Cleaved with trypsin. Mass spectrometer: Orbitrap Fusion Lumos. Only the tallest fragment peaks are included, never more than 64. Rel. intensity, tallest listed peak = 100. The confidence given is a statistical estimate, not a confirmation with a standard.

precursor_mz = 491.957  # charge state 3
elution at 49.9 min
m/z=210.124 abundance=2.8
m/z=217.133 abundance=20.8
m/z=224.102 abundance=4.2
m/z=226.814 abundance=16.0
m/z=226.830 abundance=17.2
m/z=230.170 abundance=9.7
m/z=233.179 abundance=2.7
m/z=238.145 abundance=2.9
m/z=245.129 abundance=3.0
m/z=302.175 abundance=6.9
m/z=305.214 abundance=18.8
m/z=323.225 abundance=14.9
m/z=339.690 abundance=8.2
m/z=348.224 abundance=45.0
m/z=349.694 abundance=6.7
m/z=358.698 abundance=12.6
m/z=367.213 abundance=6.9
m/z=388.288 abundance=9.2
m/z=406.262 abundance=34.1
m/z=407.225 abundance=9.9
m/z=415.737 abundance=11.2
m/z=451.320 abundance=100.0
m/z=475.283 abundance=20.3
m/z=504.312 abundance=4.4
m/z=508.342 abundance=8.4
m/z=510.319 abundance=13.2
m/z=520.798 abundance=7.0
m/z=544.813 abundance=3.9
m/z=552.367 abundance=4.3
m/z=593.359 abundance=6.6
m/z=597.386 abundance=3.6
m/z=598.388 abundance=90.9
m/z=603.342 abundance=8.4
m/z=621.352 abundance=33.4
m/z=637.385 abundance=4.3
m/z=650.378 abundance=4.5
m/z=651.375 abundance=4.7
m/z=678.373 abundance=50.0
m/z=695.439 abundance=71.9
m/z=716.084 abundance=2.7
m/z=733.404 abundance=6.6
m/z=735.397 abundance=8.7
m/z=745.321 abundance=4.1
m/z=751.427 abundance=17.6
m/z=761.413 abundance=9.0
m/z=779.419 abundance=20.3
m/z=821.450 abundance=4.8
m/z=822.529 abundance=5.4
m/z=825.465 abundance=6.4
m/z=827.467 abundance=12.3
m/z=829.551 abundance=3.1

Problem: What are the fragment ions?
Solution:
y1 +K(+304.21)	451.320
y2 +F	598.388
y3 +P	695.439
y3++	348.224
b1 +(+304.21)-T	406.262
b3 +SQ	621.352
b4 +G	678.373
b5 +T	779.419
b2-H2O	475.283
b3-H2O	603.342
b5-H2O	761.413
a3	593.359
a4	650.378
a5	751.427
internal-PF-CO	217.133
internal-PF	245.129
tag ion	305.214

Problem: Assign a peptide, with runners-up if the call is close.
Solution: (+304.21)-TSQGTPFK(+304.21)
Certainty: 99%